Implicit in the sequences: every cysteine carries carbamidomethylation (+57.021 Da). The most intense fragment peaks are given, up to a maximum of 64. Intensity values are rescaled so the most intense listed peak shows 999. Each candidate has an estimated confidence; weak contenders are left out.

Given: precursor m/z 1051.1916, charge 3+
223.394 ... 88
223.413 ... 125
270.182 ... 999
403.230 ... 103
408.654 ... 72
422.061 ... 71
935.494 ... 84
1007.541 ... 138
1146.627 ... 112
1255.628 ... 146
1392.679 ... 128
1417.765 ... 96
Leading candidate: GVIVCDSAQQAMEAVDKIMVAKEFGAAAGGK
Certainty: about even
Alternative assignments: -
What each peak is:
b3 270.18
y5 403.23
y10 935.49

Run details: Sampled organism(s): Nitrososphaera viennensis EN76. The study examines how the soil ammonia-oxidizing archaeon Nitrososphaera viennensis responds to copper limitation induced by the chelator TETA. Transcriptomics compared copper-limited and copper-replete cultures. Proteomics covered only two copper-limited cultures harvested on day 13, with no control proteomes. Recorded for this sample: strain: EN76; material: cells; treatment: copper limitation (TETA chelator); time: 13 days; extract: TRIzol protein extract. Digestion protease: trypsin. MS instrument: Q Exactive Plus. Fragment m/z values are singly charged equivalents where a charge could be assigned, and as recorded otherwise.